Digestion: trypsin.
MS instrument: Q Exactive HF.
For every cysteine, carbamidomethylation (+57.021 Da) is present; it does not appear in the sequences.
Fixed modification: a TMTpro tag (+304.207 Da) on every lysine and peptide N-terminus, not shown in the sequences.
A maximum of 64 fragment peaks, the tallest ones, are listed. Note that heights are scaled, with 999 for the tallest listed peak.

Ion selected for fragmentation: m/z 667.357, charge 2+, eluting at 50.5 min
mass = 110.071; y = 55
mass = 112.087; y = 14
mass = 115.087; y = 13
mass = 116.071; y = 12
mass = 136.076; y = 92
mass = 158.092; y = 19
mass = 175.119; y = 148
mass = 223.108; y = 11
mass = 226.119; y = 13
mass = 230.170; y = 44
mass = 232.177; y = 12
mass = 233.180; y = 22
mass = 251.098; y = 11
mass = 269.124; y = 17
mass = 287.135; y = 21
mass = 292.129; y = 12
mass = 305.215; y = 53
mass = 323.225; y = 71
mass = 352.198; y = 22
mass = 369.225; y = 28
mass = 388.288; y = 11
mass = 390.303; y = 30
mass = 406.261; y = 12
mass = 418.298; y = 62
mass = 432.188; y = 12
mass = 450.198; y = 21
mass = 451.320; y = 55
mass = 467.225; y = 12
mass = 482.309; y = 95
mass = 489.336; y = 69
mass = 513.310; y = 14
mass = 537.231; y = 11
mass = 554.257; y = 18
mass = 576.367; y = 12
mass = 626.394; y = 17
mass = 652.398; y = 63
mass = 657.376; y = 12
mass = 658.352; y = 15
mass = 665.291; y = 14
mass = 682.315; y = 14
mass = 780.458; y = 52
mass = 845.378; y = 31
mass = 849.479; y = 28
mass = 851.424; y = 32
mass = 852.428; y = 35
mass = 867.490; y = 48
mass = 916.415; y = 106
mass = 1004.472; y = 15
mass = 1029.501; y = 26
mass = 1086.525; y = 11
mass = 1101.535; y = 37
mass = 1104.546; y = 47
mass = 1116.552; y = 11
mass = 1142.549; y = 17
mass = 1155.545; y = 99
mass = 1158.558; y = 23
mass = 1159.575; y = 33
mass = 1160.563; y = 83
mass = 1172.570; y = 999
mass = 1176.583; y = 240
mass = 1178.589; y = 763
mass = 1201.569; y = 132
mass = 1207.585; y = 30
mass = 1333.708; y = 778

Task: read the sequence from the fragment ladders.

The precursor appears at m/z 667.357 with charge 2+; its neutral mass is 1332.699 Da.

Here is the y series, read from the C-terminus and starting from water plus a proton (19.018):
y1 175.119: +156.101 = R
y3 467.225: +292.106 = a gap (could be E + Y, in either order)
y4 554.257: +87.032 = S
y5 682.315: +128.058 = Q
y6 845.378: +163.063 = Y
y7 916.415: +71.037 = A
Last y -> MH+ (whole peptide): 417.29 = L/I with the terminal +304.21

Reading the b ions from the N-terminus, with a proton (1.007) as the start:
b1 418.298: +417.291 = L/I with the terminal +304.21
b2 489.336: +71.038 = A
b3 652.398: +163.062 = Y
b4 780.458: +128.060 = Q
b5 867.490: +87.032 = S
Remainder from the last b ion to MH+ minus water: 448.21 = a gap, not read here

The steps fix LAYQS[292.106 Da]R, where a mass stands for residues that they leave open. L is written for L/I.

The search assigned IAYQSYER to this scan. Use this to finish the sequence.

292.106 = YE (calculated 292.106)
Calculated mass 1332.700 Da; observed 1332.699 Da.

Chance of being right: 99%
Marked peaks: {"112.087": "R-NH3 immonium", "136.076": "Y immonium", "158.092": "y1-NH3", "175.119": "y1", "287.135": "y2-NH3", "305.215": "cleaved tag", "390.303": "a1", "418.298": "b1", "450.198": "y3-NH3", "467.225": "y3", "489.336": "b2", "537.231": "y4-NH3", "554.257": "y4", "652.398": "b3", "658.352": "precursor-H2O^2", "665.291": "y5-NH3", "682.315": "y5", "780.458": "b4", "845.378": "y6", "849.479": "b5-H2O", "867.490": "b5", "916.415": "y7", "1333.708": "precursor"}